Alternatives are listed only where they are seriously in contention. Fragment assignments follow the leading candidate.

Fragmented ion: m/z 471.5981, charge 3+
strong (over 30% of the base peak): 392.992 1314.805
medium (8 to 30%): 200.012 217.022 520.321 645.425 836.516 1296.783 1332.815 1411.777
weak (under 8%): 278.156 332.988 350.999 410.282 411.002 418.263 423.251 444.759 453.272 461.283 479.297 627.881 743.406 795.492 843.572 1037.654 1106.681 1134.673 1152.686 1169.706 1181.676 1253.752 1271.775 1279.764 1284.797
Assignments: 520.32 y(4)+, 836.52 y(7)+ +PGR[Label:13C(6)], 278.16 b(2)+ +R[Label:13C(6)]D, 410.28 b(3)+ +K[Label:2H(4)], 453.27 y(8)-H3PO4++, 1037.65 y(9)-H3PO4+, 1152.69 y(10)-H3PO4+, 479.30 b(4)-H3PO4+, 795.49 b(7)-H3PO4+, 1134.67 b(10)-H3PO4+
Best hit: R[Label:13C(6)]DK[Label:2H(4)]S[Phospho]PGR[Label:13C(6)]PLER[Label:13C(6)]
Estimated probability: 99%
Chemical formula: C36[13C]18H92[2H]4N21O20P
Calculated mass: 1411.7733 Da
Bond coverage: 4 of 10
Protein match: Citron Rho-interacting kinase (CIT, O14578)

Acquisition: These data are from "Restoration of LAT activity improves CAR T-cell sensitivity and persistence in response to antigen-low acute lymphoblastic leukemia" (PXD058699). Species: Homo sapiens. Cleaved with trypsin. Mass spectrometer: Q Exactive HF-X. The peak lists were processed by MaxQuant, which moves fragments of known charge to their 1+ m/z.